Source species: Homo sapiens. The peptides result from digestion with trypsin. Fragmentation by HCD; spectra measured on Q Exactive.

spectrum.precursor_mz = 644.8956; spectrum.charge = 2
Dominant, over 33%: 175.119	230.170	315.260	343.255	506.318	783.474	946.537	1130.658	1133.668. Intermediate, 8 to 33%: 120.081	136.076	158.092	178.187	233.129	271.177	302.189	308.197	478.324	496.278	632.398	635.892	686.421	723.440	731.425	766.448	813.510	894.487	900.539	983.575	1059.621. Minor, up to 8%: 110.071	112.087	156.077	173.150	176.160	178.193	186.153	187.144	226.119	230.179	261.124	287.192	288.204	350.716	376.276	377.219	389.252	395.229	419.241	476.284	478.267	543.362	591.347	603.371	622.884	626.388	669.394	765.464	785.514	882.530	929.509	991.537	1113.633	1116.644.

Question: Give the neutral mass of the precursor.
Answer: Neutral mass = 2 × (m/z − 1.00728) = 1287.777 Da.

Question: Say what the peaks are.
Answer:
175.119 y1
288.204 y2
389.252 y3
476.284 y4
686.421 y6
783.474 y7
946.537 y8
343.255 b1
506.318 b2
603.371 b3
813.510 b5
900.539 b6
158.092 y1-NH3
271.177 y2-NH3
669.394 y6-NH3
765.464 y7-H2O
766.448 y7-NH3
929.509 y8-NH3
882.530 b6-H2O
983.575 b7-H2O
315.260 a1
478.324 a2
785.514 a5
635.892 parent-H2O^2
233.129 internal YP-CO
261.124 internal YP
308.197 internal PPL
395.229 internal PPLS
496.278 internal PPLST
112.087 imm. R-NH3
136.076 imm. Y
230.170 whole tag

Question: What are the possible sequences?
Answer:
1) [+229.1629]-LYPPLSTIR, 99%

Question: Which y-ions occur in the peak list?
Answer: y1, y2, y3, y4, y6, y7 and y8.

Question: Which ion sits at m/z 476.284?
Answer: The ion observed at m/z 476.284 is y4. It represents the last 4 residues (STIR), charge 1+.